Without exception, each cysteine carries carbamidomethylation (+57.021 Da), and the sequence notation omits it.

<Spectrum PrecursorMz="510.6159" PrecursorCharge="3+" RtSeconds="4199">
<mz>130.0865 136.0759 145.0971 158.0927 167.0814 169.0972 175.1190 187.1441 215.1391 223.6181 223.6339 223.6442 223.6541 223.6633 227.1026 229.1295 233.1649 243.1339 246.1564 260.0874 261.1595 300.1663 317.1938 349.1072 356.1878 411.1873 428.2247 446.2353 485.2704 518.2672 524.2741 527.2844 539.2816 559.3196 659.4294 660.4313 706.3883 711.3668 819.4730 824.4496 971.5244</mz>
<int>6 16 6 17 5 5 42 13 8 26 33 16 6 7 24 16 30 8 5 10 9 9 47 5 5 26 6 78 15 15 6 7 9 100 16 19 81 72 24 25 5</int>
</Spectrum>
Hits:
1) TAKPSPEIFLEAAR, near certain
Modifications: none | Molecular formula: C69H112N18O21 | Theoretical neutral mass: 1528.8249 Da | Share of listed intensity explained: 76% | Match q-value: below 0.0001 | Order not fixed by the main ion series: T1-S5, P6-E7
Fragment assignments: y1 (175.1190), y2 (246.1564), y3 (317.1938), y4 (446.2353), y5 (559.3196), y6 (706.3883), y7 (819.4730), b5 (485.2704), b7 (711.3668), b7^2 (356.1878), b8 (824.4496), b9 (971.5244), y1-NH3 (158.0927), y2-NH3 (229.1295), y3-NH3 (300.1663), y4-H2O (428.2247), a2 (145.0971), int EI-CO (215.1391), int PE (227.1026), int IF-CO (233.1649), int EI (243.1339), int IF (261.1595), int PSPE (411.1873), int PSPEI (524.2741)

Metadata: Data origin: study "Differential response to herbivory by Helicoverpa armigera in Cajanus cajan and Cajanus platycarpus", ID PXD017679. The sample derives from Cajanus cajan. Experimental condition: material: leaf. Peptides were produced with trypsin as the protease. Analysis was carried out on Q Exactive HF.